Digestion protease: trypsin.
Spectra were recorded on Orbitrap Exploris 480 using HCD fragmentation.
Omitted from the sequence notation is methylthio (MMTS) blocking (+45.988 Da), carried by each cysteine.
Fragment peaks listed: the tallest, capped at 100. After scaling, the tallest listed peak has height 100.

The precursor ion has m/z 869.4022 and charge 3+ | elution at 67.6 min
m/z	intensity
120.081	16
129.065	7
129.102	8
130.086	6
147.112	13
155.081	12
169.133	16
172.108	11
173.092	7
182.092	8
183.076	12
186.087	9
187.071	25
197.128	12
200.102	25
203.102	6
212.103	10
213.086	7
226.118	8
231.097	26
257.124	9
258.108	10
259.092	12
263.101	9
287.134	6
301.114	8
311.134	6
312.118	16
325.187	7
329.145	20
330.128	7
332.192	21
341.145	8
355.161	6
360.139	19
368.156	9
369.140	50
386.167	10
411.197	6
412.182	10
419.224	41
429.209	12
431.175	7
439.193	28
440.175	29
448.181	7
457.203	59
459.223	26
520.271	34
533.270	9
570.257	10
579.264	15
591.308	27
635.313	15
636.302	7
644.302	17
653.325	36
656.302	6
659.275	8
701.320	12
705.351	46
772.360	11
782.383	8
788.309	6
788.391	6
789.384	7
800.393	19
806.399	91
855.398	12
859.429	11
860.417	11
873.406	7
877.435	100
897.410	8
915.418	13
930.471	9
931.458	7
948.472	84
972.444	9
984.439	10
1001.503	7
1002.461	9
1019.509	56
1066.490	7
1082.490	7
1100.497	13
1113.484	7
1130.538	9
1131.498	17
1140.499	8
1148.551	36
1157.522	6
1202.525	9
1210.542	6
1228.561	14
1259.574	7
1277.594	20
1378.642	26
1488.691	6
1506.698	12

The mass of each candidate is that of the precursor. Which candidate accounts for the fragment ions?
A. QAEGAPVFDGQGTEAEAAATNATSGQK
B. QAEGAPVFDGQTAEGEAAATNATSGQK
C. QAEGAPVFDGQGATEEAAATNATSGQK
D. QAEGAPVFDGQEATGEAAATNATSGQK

Chosen: C (QAEGAPVFDGQGATEEAAATNATSGQK). Matched ions (b and y): 22 for A, 21 for B, 25 for C and 21 for D.

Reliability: 0.99
Interpreted peaks: 120.081 = imm F, 129.065 = GA internal, 129.102 = y1-H2O, 130.086 = y1-NH3, 147.112 = y1, 155.081 = AT-H2O internal, 169.133 = PV-CO internal, 172.108 = a2, 173.092 = AT internal, 182.092 = b2-H2O, 183.076 = b2-NH3, 186.087 = GQ internal, 187.071 = EG internal, 197.128 = PV internal, 200.102 = b2, 203.102 = TE-CO internal, 213.086 = TE-H2O internal, 226.118 = GAP internal, 231.097 = TE internal, 257.124 = QGA internal, 258.108 = AEG internal, 259.092 = EE internal, 263.101 = FD internal, 287.134 = ATN internal, 301.114 = DGQ internal, 311.134 = b3-H2O, 312.118 = b3-NH3, 325.187 = GAPV internal, 329.145 = b3, 330.128 = EEA internal, 332.192 = y3, 355.161 = EGAP internal, 360.139 = TEE internal, 368.156 = b4-H2O, 369.140 = b4-NH3, 386.167 = b4, 419.224 = y4, 429.209 = a5, 431.175 = ATEE internal, 439.193 = b5-H2O, 440.175 = b5-NH3, 448.181 = FDGQ internal, 457.203 = b5, 459.223 = PVFD internal, 520.271 = y5, 591.308 = y6, 635.313 = b7-H2O, 636.302 = b7-NH3, 644.302 = PVFDGQ internal, 653.325 = b7, 705.351 = y7, 782.383 = b8-H2O, 788.391 = y8-H2O, 800.393 = b8, 806.399 = y8, 859.429 = y9-H2O, 877.435 = y9, 897.410 = b9-H2O, 915.418 = b9, 948.472 = y10, 972.444 = b10, 1001.503 = y11-H2O, 1019.509 = y11, 1066.490 = y22-H2O^2, 1082.490 = b11-H2O, 1100.497 = b11, 1130.538 = y12-H2O, 1140.499 = b12-NH3, 1148.551 = y12, 1157.522 = b12, 1210.542 = b13-H2O, 1228.561 = b13, 1259.574 = y13-H2O, 1277.594 = y13, 1378.642 = y14, 1488.691 = y16-H2O, 1506.698 = y16